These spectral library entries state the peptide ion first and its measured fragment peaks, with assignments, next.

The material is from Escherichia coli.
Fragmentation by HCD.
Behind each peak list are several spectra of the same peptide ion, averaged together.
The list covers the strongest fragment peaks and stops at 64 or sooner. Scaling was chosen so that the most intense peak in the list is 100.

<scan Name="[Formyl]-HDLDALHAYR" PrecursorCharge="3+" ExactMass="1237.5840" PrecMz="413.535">
<peak_list>
<pt mz="86.097" abundance="49" ann="imm(L/I)"/>
<pt mz="88.040" abundance="1" ann="imm(D)"/>
<pt mz="93.045" abundance="2"/>
<pt mz="101.071" abundance="2"/>
<pt mz="102.055" abundance="3"/>
<pt mz="110.072" abundance="100" ann="imm(H)"/>
<pt mz="112.087" abundance="4" ann="imm(R-NH3)"/>
<pt mz="115.087" abundance="2"/>
<pt mz="116.071" abundance="1"/>
<pt mz="120.081" abundance="5"/>
<pt mz="129.102" abundance="5"/>
<pt mz="130.086" abundance="1"/>
<pt mz="136.076" abundance="9" ann="imm(Y)"/>
<pt mz="138.066" abundance="5" ann="a1"/>
<pt mz="147.113" abundance="2"/>
<pt mz="155.081" abundance="4"/>
<pt mz="157.133" abundance="3"/>
<pt mz="158.092" abundance="4" ann="y1-NH3"/>
<pt mz="166.061" abundance="16" ann="b1"/>
<pt mz="169.133" abundance="2"/>
<pt mz="175.119" abundance="22" ann="y1"/>
<pt mz="181.108" abundance="5" ann="internal HA-CO"/>
<pt mz="197.128" abundance="1"/>
<pt mz="201.123" abundance="11" ann="internal DL-CO"/>
<pt mz="207.113" abundance="3" ann="internal AY-CO"/>
<pt mz="209.103" abundance="9" ann="internal HA"/>
<pt mz="215.139" abundance="3"/>
<pt mz="229.118" abundance="5" ann="internal DL"/>
<pt mz="235.107" abundance="1" ann="internal AY"/>
<pt mz="243.133" abundance="4"/>
<pt mz="253.093" abundance="6" ann="a2"/>
<pt mz="263.077" abundance="3" ann="b2-H2O"/>
<pt mz="273.642" abundance="16" ann="y4²⁺"/>
<pt mz="281.088" abundance="14" ann="b2"/>
<pt mz="300.155" abundance="2" ann="internal LDA"/>
<pt mz="321.156" abundance="3" ann="y2-NH3"/>
<pt mz="322.188" abundance="6" ann="internal ALH"/>
<pt mz="338.182" abundance="9" ann="y2"/>
<pt mz="344.145" abundance="4" ann="internal DLD"/>
<pt mz="366.177" abundance="2" ann="a3"/>
<pt mz="392.193" abundance="1" ann="y3-NH3"/>
<pt mz="394.171" abundance="4" ann="b3"/>
<pt mz="409.219" abundance="36" ann="y3"/>
<pt mz="415.183" abundance="2" ann="internal DLDA"/>
<pt mz="481.204" abundance="4" ann="a4"/>
<pt mz="491.188" abundance="5" ann="b4-H2O"/>
<pt mz="509.199" abundance="18" ann="b4"/>
<pt mz="529.252" abundance="2" ann="y4-NH3"/>
<pt mz="546.278" abundance="26" ann="y4"/>
<pt mz="552.240" abundance="4" ann="a5"/>
<pt mz="562.225" abundance="6" ann="b5-H2O"/>
<pt mz="580.235" abundance="13" ann="b5"/>
<pt mz="659.363" abundance="3" ann="y5"/>
<pt mz="665.325" abundance="2"/>
<pt mz="675.310" abundance="2" ann="b6-H2O"/>
<pt mz="730.401" abundance="3" ann="y6"/>
<pt mz="845.424" abundance="4" ann="y7"/>
</peak_list>
</scan>
Estimated confidence: 99%